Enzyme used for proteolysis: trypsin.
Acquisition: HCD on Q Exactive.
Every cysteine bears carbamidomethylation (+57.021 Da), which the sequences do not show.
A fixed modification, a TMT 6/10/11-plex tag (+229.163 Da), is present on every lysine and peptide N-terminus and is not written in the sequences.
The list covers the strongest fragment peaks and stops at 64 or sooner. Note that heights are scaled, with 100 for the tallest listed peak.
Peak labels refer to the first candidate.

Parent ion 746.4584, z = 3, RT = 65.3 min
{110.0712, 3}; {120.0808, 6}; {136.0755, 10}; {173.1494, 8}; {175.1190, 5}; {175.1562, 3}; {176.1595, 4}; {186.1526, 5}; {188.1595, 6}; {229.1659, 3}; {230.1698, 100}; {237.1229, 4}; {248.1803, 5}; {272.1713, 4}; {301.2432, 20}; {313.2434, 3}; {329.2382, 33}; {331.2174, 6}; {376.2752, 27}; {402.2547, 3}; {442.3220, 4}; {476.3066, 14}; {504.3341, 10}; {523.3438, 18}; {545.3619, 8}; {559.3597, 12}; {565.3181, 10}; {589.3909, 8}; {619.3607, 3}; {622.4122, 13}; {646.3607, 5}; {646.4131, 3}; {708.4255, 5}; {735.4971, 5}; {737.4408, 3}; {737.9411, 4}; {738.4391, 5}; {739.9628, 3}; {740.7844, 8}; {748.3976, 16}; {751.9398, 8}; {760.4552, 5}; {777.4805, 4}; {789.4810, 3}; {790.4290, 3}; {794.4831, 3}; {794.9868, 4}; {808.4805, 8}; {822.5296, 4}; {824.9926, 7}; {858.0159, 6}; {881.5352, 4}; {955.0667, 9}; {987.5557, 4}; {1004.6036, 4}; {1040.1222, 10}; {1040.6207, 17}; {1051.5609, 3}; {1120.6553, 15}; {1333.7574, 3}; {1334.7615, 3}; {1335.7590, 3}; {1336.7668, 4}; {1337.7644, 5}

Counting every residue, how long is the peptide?
Residue count: 14.

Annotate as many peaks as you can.
230.1698 cleaved tag
329.2382 b1
376.2752 y1
301.2432 a1
523.3438 y2
1120.6553 y8
476.3066 b2
622.4122 y3
559.3597 b6^2
955.0667 y13^2
589.3909 b3
808.4805 b11^2
740.7844 parent-NH3^3
751.9398 b10^2
824.9926 y11^2
858.0159 b12^2
120.0808 imm. F
760.4552 b5
708.4255 b9^2
735.4971 y4
881.5352 y12^2
822.5296 y5
646.4131 b4

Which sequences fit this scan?
- VFLGNKPSNSIVFK, firm, 99%

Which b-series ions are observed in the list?
b1, b2, b3, b4, b5, b6, b9, b10, b11 and b12.

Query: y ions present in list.
y1, y2, y3, y4, y5, y8, y11, y12 and y13.

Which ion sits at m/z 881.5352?
The ion observed at m/z 881.5352 is y12^2. It represents the last 12 residues (LGNKPSNSIVFK), charge 2+.

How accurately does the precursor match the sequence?
Referenced to the computed m/z of 746.4590, the error is -0.8 ppm.